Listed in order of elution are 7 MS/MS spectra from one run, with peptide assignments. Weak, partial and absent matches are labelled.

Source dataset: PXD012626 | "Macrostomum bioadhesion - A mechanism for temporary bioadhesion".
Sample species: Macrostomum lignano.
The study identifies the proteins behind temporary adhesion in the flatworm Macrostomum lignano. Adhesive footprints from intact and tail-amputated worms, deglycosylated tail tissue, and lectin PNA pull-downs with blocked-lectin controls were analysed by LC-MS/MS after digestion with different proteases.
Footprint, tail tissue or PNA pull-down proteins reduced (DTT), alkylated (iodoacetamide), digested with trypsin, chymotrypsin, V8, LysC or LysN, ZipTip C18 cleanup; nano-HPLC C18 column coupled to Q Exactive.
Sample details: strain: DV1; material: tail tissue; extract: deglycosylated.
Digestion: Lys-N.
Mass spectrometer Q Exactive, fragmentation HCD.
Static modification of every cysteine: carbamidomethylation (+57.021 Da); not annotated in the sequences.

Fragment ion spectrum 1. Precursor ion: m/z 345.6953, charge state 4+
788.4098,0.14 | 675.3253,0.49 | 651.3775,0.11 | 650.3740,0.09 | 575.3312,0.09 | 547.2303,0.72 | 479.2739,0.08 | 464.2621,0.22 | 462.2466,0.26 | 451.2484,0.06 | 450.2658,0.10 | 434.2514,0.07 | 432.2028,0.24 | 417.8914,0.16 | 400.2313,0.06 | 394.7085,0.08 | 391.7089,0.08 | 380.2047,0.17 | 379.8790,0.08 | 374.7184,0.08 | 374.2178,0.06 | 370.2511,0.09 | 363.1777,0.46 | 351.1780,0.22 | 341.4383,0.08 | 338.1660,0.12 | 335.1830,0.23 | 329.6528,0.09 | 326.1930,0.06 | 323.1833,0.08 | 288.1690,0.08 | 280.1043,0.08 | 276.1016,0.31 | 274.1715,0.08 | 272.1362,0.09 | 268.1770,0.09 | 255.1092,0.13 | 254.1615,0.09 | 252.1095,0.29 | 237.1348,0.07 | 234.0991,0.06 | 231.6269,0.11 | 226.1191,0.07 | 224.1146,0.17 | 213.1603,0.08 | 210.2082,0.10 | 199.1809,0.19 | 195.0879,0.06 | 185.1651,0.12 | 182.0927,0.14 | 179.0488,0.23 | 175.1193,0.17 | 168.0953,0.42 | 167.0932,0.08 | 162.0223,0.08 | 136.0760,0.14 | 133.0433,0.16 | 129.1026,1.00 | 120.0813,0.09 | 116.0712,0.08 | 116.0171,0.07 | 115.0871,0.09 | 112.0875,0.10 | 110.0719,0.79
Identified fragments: 179.0488 y1 +C, 276.1016 y2 +P, 432.2028 y3 +R, 547.2303 y4 +D, 675.3253 y5 +K, 338.1660 y5(2+), 788.4098 y6 +I, 394.7085 y6(2+), 451.2484 y7(2+) +L, 379.8790 y9(3+) +HV, 417.8914 y11(3+) +GG, 380.2047 b4, 479.2739 b5 +V, 329.6528 y5-NH3(2+), 226.1191 b3-NH3, 363.1777 b4-NH3, 182.0927 b4-NH3(2+), 462.2466 b5-NH3, 231.6269 b5-NH3(2+), 575.3312 b6-NH3, 288.1690 b6-NH3(2+), 341.4383 precursor-NH3(4+), 167.0932 internal GH-CO, 185.1651 internal VL-CO, 195.0879 internal GH, 213.1603 internal VL, 237.1348 internal HV, 252.1095 internal GGH, 254.1615 internal RP, 272.1362 internal DR, 351.1780 internal GGHV, 400.2313 internal KDR, 110.0719 imm(H), 112.0875 imm(R-NH3), 133.0433 imm(C(cam))
Suggested sequence: KGGHVLIKDRPC
ID confidence: 99%
Close rivals: none close

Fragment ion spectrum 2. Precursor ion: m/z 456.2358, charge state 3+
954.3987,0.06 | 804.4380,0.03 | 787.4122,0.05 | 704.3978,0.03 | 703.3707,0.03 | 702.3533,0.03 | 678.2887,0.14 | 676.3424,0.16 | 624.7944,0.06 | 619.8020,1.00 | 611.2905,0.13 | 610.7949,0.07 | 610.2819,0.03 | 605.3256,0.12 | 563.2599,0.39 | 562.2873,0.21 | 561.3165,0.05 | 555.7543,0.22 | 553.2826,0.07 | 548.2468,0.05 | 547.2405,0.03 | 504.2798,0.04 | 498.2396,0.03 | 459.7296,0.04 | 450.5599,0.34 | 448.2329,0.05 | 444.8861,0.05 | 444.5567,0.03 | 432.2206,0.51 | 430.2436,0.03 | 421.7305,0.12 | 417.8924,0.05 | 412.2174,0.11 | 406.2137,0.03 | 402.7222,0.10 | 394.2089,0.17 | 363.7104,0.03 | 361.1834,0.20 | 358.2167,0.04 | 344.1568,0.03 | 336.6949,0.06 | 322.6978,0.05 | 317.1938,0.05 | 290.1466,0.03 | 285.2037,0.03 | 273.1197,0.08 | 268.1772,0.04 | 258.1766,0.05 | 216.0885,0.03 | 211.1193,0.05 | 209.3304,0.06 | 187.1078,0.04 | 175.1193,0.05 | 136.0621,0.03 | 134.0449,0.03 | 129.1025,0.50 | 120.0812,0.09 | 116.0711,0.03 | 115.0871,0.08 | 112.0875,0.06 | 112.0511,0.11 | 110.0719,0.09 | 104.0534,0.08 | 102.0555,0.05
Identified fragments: 134.0449 y1 +D, 290.1466 y2 +R, 361.1834 y3 +A, 432.2206 y4 +A, 563.2599 y5 +M, 678.2887 y6 +D, 954.3987 y8 +FE, 555.7543 y9(2+) +R, 619.8020 y10(2+) +K, 129.1025 b2(2+) +KK, 804.4380 b6, 402.7222 b6(2+), 273.1197 y2-NH3, 344.1568 y3-NH3, 547.2405 y9-NH3(2+), 610.7949 y10-H2O(2+), 611.2905 y10-NH3(2+), 336.6949 b5-NH3(2+), 787.4122 b6-NH3, 394.2089 b6-NH3(2+), 459.7296 b7-NH3(2+), 450.5599 precursor-NH3(3+), 285.2037 internal KR, 548.2468 internal RFED, 561.3165 internal KRFE, 102.0555 imm(E), 104.0534 imm(M), 112.0875 imm(R-NH3), 120.0812 imm(F)
Suggested sequence: KKRFEDMAARD
ID confidence: 99%
Close rivals: none close

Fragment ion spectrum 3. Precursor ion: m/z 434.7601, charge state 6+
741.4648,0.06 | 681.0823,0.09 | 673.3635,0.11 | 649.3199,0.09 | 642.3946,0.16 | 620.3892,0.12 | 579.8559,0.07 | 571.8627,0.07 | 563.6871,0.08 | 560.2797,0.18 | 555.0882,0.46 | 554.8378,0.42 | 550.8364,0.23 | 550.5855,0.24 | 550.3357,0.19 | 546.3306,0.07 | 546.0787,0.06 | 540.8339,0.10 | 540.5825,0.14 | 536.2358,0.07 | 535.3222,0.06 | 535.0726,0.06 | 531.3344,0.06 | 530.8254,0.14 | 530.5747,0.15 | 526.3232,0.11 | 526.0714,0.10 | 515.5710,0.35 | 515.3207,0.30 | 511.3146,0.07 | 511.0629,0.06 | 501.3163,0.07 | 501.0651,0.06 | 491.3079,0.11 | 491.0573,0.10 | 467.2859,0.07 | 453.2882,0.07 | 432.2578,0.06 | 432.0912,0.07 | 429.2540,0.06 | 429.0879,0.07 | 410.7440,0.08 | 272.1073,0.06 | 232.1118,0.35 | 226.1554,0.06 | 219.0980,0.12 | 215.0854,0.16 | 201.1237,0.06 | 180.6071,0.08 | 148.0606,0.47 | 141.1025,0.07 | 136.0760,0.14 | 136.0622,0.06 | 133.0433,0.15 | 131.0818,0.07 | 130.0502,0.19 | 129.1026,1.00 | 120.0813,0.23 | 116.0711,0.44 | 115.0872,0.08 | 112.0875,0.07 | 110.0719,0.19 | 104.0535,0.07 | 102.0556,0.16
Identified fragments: 116.0711 y1 +P, 571.8627 y10(2+), 620.3892 y11(2+) +P, 531.3344 y14(3+) +PVR, 563.6871 y15(3+) +P, 226.1554 y2-H2O, 272.1073 b2-NH3, 112.0875 imm(R-NH3), 133.0433 imm(C(cam))
Suggested sequence: KCVGTGGVRPPVRPPVRPPVRPKP
ID confidence: 60%
Close rivals: none close

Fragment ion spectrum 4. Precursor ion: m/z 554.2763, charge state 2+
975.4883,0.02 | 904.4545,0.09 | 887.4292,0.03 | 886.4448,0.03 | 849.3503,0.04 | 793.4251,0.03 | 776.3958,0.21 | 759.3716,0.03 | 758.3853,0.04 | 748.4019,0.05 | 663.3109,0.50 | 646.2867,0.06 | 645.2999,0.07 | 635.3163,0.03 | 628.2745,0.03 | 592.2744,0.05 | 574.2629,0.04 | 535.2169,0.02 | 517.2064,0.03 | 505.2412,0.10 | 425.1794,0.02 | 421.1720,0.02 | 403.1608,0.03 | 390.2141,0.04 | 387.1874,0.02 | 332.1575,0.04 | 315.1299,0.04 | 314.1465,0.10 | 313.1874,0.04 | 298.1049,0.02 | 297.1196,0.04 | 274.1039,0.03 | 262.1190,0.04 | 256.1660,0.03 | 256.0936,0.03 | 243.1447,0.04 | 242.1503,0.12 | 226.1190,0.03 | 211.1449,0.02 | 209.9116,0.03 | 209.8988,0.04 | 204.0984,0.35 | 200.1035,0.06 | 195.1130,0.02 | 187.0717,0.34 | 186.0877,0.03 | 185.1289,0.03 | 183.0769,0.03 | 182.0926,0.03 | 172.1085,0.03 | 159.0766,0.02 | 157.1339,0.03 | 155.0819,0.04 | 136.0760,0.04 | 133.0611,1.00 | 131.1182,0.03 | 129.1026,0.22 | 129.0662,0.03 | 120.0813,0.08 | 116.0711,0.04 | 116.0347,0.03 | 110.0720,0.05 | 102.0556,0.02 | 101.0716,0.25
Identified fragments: 133.0611 y1 +N, 204.0984 y2 +A, 332.1575 y3 +Q, 243.1447 b2 +KN, 390.2141 b3 +F, 505.2412 b4 +D, 592.2744 b5 +S, 663.3109 b6 +A, 776.3958 b7 +L, 904.4545 b8 +Q, 975.4883 b9 +A, 116.0347 y1-NH3, 186.0877 y2-H2O, 187.0717 y2-NH3, 314.1465 y3-H2O, 315.1299 y3-NH3, 226.1190 b2-NH3, 574.2629 b5-H2O, 645.2999 b6-H2O, 646.2867 b6-NH3, 758.3853 b7-H2O, 759.3716 b7-NH3, 886.4448 b8-H2O, 887.4292 b8-NH3, 635.3163 a6, 748.4019 a7, 157.1339 internal AL-CO, 159.0766 internal SA, 172.1085 internal QA-CO, 185.1289 internal AL, 200.1035 internal QA, 242.1503 internal LQ, 256.0936 internal DSA-H2O, 262.1190 internal NF, 274.1039 internal DSA, 313.1874 internal ALQ, 387.1874 internal DSAL, 421.1720 internal FDSA, 101.0716 imm(Q), 120.0813 imm(F)
Suggested sequence: KNFDSALQAN
ID confidence: 99%
Close rivals: none close

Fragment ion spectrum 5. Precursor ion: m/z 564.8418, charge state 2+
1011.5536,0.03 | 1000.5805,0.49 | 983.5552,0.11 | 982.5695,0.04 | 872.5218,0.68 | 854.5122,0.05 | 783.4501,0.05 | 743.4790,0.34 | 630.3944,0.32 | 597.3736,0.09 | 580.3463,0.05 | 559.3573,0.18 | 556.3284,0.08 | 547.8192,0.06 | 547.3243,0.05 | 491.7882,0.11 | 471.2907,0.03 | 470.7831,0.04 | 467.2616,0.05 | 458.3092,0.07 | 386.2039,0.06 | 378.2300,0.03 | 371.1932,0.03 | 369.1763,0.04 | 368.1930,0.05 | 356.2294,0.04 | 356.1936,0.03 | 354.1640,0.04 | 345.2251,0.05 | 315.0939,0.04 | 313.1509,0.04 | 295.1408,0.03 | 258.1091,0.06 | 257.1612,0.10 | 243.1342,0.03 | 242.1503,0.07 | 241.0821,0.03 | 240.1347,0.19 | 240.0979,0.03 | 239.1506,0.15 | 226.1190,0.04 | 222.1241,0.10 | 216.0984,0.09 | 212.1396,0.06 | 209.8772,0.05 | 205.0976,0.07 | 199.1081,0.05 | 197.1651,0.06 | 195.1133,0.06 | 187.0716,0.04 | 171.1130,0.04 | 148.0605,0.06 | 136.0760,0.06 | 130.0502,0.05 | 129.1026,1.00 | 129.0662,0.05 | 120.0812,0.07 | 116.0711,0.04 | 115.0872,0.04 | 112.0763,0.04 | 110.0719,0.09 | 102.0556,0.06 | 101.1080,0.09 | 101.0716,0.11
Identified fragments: 345.2251 y3 +RVA, 458.3092 y4 +L, 559.3573 y5 +T, 630.3944 y6 +A, 743.4790 y7 +L, 872.5218 y8 +E, 1000.5805 y9 +Q, 257.1612 b2 +KQ, 386.2039 b3 +E, 470.7831 b8(2+), 171.1130 y2-H2O, 854.5122 y8-H2O, 982.5695 y9-H2O, 983.5552 y9-NH3, 491.7882 y9-H2O(2+), 239.1506 b2-H2O, 240.1347 b2-NH3, 368.1930 b3-H2O, 369.1763 b3-NH3, 101.1080 a1, 556.3284 precursor-NH3(2+), 240.0979 internal QE-H2O, 243.1342 internal EL, 258.1091 internal QE, 371.1932 internal QEL, 101.0716 imm(Q), 102.0556 imm(E)
Suggested sequence: KQELATLRVA
ID confidence: 99%
Close rivals: none close

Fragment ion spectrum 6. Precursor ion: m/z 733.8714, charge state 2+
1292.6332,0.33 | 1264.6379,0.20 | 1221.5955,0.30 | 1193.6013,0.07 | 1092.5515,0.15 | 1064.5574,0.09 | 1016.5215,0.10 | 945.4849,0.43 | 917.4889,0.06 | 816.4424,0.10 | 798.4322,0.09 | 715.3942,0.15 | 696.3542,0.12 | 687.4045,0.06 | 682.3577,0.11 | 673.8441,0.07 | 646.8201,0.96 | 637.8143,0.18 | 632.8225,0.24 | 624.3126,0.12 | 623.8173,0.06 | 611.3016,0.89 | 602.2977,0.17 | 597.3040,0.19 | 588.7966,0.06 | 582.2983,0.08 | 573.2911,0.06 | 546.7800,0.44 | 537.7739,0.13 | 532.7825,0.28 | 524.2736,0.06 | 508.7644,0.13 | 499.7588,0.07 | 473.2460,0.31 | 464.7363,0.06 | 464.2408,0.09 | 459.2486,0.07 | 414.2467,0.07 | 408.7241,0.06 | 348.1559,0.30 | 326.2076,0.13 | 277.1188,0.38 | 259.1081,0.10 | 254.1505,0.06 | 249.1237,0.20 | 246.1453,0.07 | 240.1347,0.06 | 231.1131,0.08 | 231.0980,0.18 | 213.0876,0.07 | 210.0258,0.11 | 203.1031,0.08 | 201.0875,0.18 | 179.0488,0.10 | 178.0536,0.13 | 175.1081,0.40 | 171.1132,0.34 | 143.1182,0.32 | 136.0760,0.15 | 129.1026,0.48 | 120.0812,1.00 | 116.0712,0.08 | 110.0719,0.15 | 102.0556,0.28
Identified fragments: 175.1081 y2 +VG, 246.1453 y3 +A, 414.2467 b3 +KER, 715.3942 b6 +MGL, 816.4424 b7 +T, 408.7241 b7(2+), 945.4849 b8 +E, 473.2460 b8(2+), 1092.5515 b9 +F, 546.7800 b9(2+), 1221.5955 b10 +E, 611.3016 b10(2+), 1292.6332 b11 +A, 646.8201 b11(2+), 696.3542 b12(2+) +V, 240.1347 b2-H2O, 798.4322 b7-H2O, 464.2408 b8-H2O(2+), 464.7363 b8-NH3(2+), 537.7739 b9-H2O(2+), 637.8143 b11-H2O(2+), 917.4889 a8, 1064.5574 a9, 1193.6013 a10, 1264.6379 a11, 143.1182 internal GL-CO, 171.1132 internal GL, 201.0875 internal EA, 203.1031 internal TE-CO, 213.0876 internal TE-H2O, 231.0980 internal TE, 249.1237 internal EF-CO, 259.1081 internal EF-H2O, 277.1188 internal EF, 348.1559 internal FEA, 102.0556 imm(E), 120.0812 imm(F)
Suggested sequence: KERMGLTEFEAVG
ID confidence: 99%
Close rivals: none close

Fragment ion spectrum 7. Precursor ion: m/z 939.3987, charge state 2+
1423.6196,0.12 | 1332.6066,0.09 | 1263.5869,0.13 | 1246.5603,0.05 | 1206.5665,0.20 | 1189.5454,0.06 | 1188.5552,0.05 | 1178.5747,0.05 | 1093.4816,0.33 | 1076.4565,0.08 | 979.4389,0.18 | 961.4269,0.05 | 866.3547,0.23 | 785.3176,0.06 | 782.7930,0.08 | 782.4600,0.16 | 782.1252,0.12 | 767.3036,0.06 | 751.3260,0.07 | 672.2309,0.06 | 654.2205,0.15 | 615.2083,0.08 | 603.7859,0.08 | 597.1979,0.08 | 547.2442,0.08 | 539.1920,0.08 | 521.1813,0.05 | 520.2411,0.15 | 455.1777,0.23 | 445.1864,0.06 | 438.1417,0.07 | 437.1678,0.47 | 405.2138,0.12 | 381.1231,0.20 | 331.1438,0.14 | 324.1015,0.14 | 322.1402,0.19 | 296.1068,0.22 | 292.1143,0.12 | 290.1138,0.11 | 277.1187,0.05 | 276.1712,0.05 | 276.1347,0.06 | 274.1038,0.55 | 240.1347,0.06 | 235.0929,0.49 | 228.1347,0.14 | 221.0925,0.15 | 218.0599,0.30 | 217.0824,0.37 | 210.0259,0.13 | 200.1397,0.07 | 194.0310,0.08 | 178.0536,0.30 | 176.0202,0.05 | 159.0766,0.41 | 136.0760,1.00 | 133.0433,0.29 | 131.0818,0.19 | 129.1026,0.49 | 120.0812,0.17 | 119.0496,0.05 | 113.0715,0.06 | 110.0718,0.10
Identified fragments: 235.0929 y2 +TD, 292.1143 y3 +G, 455.1777 y4 +Y, 615.2083 y5 +C, 672.2309 y6 +G, 785.3176 y7 +L, 276.1712 b2 +KF, 405.2138 b3 +E, 520.2411 b4 +D, 751.3260 b7 +SGS, 866.3547 b8 +D, 979.4389 b9 +L, 1093.4816 b10 +N, 547.2442 b10(2+), 1206.5665 b11 +L, 603.7859 b11(2+), 1263.5869 b12 +G, 1423.6196 b13 +C, 217.0824 y2-H2O, 274.1038 y3-H2O, 437.1678 y4-H2O, 597.1979 y5-H2O, 654.2205 y6-H2O, 767.3036 y7-H2O, 961.4269 b9-H2O, 1076.4565 b10-NH3, 1188.5552 b11-H2O, 1189.5454 b11-NH3, 1246.5603 b12-NH3, 1178.5747 a11, 131.0818 internal GT-CO, 159.0766 internal GT, 200.1397 internal LN-CO, 218.0599 internal GC, 221.0925 internal YG, 228.1347 internal LN, 277.1187 internal FE, 296.1068 internal CY-CO, 322.1402 internal YGT, 324.1015 internal CY, 331.1438 internal LGC, 381.1231 internal GCY, 438.1417 internal GCYG, 445.1864 internal NLGC, 120.0812 imm(F), 133.0433 imm(C(cam)), 136.0760 imm(Y)
Suggested sequence: KFEDSGSDLNLGCYGTD
ID confidence: 99%
Close rivals: none close